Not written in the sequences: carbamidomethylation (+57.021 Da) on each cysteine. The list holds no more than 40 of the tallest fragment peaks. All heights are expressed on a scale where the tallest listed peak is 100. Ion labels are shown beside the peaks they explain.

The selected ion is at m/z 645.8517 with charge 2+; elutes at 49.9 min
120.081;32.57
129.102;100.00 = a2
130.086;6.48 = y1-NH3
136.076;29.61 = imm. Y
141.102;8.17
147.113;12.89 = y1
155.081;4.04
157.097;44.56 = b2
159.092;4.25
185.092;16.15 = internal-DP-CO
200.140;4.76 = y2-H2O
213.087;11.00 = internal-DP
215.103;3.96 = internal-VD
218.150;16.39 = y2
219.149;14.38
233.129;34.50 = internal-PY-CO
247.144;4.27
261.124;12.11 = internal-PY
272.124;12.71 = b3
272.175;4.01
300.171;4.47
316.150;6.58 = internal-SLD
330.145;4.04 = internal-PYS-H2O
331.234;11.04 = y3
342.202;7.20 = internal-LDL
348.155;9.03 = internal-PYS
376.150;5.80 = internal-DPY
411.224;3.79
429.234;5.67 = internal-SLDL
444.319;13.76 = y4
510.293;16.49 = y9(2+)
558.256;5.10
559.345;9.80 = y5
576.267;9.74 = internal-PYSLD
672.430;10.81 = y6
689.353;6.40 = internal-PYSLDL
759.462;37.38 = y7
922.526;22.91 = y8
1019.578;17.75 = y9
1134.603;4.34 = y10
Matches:
1. GVDPYSLDLLAK, probability 99%
Mods: none | Elemental formula: C59H95N13O19 | Calculated monoisotopic mass: 1289.6867 Da | Intensity explained: 86% | Bonds covered: 10 of 11 | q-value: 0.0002 | Stretches of unproven order: G1-V2

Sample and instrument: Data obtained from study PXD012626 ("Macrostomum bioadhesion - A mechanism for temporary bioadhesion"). In terms of species, the sample is from Macrostomum lignano. Conditions of this sample: strain: DV1; material: tail tissue; extract: deglycosylated. The digesting enzyme was trypsin. The peptide ions were fragmented by HCD; the mass spectrometer was Q Exactive.